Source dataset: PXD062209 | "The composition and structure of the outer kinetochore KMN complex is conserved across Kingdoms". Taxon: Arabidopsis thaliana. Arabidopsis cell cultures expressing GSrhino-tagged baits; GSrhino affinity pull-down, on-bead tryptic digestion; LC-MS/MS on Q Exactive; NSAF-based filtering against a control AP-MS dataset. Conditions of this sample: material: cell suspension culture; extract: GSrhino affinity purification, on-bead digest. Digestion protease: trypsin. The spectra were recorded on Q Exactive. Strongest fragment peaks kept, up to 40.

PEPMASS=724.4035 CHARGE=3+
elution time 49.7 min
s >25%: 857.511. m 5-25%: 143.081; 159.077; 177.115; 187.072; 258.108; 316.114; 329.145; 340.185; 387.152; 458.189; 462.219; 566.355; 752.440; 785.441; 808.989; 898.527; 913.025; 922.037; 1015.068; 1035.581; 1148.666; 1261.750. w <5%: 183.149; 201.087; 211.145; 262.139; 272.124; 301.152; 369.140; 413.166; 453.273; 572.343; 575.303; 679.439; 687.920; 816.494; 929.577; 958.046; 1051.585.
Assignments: [(262.139, "y2"), (462.219, "y4"), (575.303, "y5"), (785.441, "y7"), (898.527, "y8"), (1035.581, "y9"), (1148.666, "y10"), (1261.750, "y11"), (687.920, "y12²⁺"), (752.440, "y13²⁺"), (808.989, "y14²⁺"), (857.511, "y15²⁺"), (922.037, "y16²⁺"), (1015.068, "y18²⁺"), (143.081, "b2"), (258.108, "b3"), (329.145, "b4"), (458.189, "b5"), (913.025, "y16-H2O²⁺"), (301.152, "a4"), (159.077, "internal AD-CO"), (183.149, "internal PL-CO"), (187.072, "internal AD"), (201.087, "internal AE"), (211.145, "internal PL"), (316.114, "internal DAE"), (340.185, "internal EPL"), (387.152, "internal ADAE"), (413.166, "internal DAEP"), (453.273, "internal PLEI"), (566.355, "internal PLEIL"), (679.439, "internal PLEILL")]
Peptide: AADAEPLEILLHLPLLAEDK
How sure: very strong, 99%
Elemental formula: C99H163N23O31
Backbone bonds with an ion: 15 of 19
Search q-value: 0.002
Precursor neutral mass: 2170.189 Da
Cleavage: one end was not made by the enzyme